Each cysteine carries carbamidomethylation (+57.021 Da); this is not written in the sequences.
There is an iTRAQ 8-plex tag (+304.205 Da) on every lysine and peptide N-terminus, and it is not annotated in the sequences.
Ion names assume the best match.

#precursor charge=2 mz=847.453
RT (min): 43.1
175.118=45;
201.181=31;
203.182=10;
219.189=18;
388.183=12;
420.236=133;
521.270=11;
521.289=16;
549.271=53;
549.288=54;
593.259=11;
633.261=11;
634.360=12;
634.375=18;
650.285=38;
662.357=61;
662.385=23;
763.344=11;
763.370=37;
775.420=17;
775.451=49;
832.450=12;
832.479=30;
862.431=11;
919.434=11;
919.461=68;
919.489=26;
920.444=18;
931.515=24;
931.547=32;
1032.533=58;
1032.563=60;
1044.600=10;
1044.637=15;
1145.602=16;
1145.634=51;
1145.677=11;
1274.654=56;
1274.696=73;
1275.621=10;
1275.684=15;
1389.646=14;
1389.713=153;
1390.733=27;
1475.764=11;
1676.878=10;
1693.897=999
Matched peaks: 175.12 = y(1), 650.29 = y(6), 763.37 = y(7), 862.43 = y(8), 919.46 = y(9), 1032.56 = y(10), 1145.63 = y(11), 1274.70 = y(12), 420.24 = b(1), 549.29 = b(2), 662.36 = b(3), 775.45 = b(4), 832.48 = b(5), 931.55 = b(6), 1044.64 = b(7), 1390.73 = b(11), 388.18 = y(3)-NH3, 633.26 = y(6)-NH3, 521.29 = a(2), 634.38 = a(3), 1693.90 = precursor
Hits:
#1 DEILGVIGGMTER - 99%
Formula: C65[13C]7H124N19[15N]O24S
Monoisotopic mass: 1692.9023 Da
Explained intensity: 74%
Backbone bonds with an ion: 9 of 12
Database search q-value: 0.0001

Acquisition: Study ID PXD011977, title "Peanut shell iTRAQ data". organism=Arachis hypogaea. Sample conditions: run type: fraction series; material: shell; extract: high-pH reversed-phase peptide fraction; itraq channels: mixed treatment conditions. The digestion used trypsin. Instrument for these spectra: TripleTOF 5600.